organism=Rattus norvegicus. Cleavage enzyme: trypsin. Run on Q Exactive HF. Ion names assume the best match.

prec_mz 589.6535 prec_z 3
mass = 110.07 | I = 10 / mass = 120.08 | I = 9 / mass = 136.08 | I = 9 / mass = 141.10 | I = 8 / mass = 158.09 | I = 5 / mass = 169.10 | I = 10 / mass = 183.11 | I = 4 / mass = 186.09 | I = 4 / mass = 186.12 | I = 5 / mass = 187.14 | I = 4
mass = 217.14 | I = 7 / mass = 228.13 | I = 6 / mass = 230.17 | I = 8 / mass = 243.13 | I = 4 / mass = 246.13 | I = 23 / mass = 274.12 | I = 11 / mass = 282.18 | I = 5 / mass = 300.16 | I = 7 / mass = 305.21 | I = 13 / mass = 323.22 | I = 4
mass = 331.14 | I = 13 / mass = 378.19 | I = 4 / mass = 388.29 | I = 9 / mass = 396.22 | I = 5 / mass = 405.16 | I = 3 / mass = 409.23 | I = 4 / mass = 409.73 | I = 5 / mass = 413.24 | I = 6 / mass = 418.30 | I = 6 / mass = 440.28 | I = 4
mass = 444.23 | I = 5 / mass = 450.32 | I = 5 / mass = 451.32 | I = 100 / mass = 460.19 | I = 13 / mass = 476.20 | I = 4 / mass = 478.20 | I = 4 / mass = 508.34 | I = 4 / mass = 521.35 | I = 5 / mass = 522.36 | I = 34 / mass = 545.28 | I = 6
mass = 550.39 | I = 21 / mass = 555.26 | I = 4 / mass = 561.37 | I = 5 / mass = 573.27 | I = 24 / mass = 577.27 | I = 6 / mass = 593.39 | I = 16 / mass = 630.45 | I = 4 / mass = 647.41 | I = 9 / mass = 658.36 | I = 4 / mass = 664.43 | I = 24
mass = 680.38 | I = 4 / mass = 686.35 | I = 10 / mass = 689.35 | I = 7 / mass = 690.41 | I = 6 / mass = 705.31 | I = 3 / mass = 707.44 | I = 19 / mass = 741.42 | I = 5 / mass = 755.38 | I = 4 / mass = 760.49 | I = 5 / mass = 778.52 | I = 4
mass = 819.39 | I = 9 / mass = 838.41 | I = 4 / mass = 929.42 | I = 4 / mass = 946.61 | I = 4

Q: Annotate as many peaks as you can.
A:
451.32  y1
522.36  y2
593.39  y3
707.44  y4
274.12  b2
331.14  b3
460.19  b4
573.27  b5
686.35  b6
690.41  y4-NH3
555.26  b5-H2O
929.42  b8-H2O
246.13  a2
545.28  a5
658.36  a6
158.09  NA-CO internal
186.09  NA internal
228.13  LN internal
243.13  EL internal
300.16  LGE internal
413.24  LGEL internal
305.21  tag ion

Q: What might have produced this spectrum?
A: C[Carbamidomethyl]LGELIC[Carbamidomethyl]TLNAAK[TMTpro] (prob. 99%)

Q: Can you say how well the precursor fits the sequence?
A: m/z calculated: 589.6536. Resulting error: -0.3 ppm.

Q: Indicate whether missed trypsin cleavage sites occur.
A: No missed cleavages.